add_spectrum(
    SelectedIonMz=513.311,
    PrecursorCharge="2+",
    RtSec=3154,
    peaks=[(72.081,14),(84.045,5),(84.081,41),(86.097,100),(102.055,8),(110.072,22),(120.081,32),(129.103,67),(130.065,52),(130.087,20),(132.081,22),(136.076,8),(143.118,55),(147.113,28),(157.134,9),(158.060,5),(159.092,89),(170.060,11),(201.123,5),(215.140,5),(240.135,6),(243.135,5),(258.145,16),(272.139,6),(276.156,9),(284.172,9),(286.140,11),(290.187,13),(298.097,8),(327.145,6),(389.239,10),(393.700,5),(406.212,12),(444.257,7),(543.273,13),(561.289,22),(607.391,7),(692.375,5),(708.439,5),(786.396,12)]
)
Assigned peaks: 147.113 [y1+ +K], 284.172 [y2+ +H], 607.391 [y5+ +PLL], 708.439 [y6+ +T], 129.103 [y1-H2O+], 130.087 [y1-NH3+], 143.118 [a1+], 290.187 [a2+], 84.081 [K-NH3 immonium], 86.097 [L/I immonium], 110.072 [H immonium], 120.081 [F immonium]
Proposed peptides:
  [+57.0215]-IFTPLLHK [65%]
Measured neutral mass: 1024.607 Da

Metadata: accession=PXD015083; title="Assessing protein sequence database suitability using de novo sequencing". Protease: trypsin. Precursor fragmentation: HCD.